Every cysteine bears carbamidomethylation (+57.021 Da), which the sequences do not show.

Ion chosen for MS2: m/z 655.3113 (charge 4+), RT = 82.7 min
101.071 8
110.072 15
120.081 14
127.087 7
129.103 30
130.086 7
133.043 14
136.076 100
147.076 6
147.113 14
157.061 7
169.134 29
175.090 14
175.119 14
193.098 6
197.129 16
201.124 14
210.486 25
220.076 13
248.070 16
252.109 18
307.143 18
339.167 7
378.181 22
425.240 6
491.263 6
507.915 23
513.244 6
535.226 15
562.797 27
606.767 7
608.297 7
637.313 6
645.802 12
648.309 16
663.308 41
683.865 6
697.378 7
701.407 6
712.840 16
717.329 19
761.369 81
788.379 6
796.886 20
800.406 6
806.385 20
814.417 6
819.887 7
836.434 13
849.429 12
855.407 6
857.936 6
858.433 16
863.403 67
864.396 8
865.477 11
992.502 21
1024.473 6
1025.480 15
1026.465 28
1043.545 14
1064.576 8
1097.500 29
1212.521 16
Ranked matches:
#1 NHPGQ[Deamidated]ISAGYAPVLDCHTAHIACK [80%]
#2 N[Deamidated]HPGQISAGYAPVLDCHTAHIACK [15%]
Protein match: Elongation factor 1-alpha 1 (EEF1A1, P68104); Residues: 348-371; Taxon: Homo sapiens
Ion assignments, assuming the first:
m/z 136.076: imm. Y
m/z 761.369: b15^2
m/z 863.403: b9
m/z 663.308: y11^2
m/z 129.103: y1-H2O
m/z 1097.500: b11
m/z 169.134: int(PV-CO)
m/z 1026.465: b10
m/z 507.915: y13^3
m/z 378.181: y3
m/z 806.385: b8
m/z 796.886: y14^2
m/z 717.329: b7-H2O
m/z 307.143: y2
m/z 252.109: b2
m/z 1212.521: y10
m/z 197.129: int(PV)
m/z 648.309: b6
m/z 712.840: y12^2
m/z 110.072: imm. H
m/z 535.226: b5
m/z 133.043: imm. C(cam)
m/z 147.113: y1
m/z 201.124: int(IS)
m/z 606.767: y10^2
m/z 130.086: y1-NH3
m/z 491.263: y4
m/z 800.406: y7
m/z 425.240: int(PVLD)

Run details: Taxon: Homo sapiens. Recorded for this sample: material: stimulated saliva; extract: LysC and trypsin digest; method: nano-LC C18 reversed phase, Q Exactive HF, top12 DDA HCD. These are HCD spectra.